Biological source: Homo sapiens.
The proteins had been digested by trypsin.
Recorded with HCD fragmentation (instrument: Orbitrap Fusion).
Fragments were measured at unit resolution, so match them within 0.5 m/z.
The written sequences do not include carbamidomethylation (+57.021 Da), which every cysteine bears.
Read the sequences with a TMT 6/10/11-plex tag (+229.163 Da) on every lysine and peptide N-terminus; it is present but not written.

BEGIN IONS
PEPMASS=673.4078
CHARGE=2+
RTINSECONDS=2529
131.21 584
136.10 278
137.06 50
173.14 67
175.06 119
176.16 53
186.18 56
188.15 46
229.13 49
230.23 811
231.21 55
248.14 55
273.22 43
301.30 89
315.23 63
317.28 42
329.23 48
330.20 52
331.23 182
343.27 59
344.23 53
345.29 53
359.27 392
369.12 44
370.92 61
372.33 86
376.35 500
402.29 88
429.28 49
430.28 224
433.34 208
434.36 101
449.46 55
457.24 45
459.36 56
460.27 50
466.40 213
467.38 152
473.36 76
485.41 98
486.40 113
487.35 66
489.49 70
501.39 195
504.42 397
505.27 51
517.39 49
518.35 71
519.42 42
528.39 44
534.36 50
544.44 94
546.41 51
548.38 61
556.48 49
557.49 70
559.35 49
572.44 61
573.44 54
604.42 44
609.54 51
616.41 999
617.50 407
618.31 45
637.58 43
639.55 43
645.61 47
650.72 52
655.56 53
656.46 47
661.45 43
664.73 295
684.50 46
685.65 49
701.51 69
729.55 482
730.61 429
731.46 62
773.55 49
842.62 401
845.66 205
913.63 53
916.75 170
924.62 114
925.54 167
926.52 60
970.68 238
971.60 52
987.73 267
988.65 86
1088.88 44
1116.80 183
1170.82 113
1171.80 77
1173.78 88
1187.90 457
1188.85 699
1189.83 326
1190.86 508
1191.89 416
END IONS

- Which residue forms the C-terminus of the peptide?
  The residue is lysine (K).

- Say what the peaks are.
  376.35 = y1 +K; 504.42 = y2 +Q; 730.61 = y4 +II; 845.66 = y5 +D; 916.75 = y6 +A; 987.73 = y7 +A; 359.27 = b1 +E; 430.28 = b2 +A; 501.39 = b3 +A; 616.41 = b4 +D; 729.55 = b5 +I; 842.62 = b6 +I; 970.68 = b7 +Q; 486.40 = y2-H2O; 485.41 = y7-H2O²⁺; 331.23 = a1; 402.29 = a2; 473.36 = a3; 701.51 = a5; 664.73 = prec-H2O²⁺; 505.27 = y2+i; 731.46 = y4+i; 971.60 = b7+i; 988.65 = y7+i

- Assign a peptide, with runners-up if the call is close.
  EAADIIQK
Confidence: 99%
Lower-ranked matches: none

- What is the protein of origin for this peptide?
  Exocyst complex component 5 (EXOC5, O00471), residues 158 to 165.

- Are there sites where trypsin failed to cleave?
  None.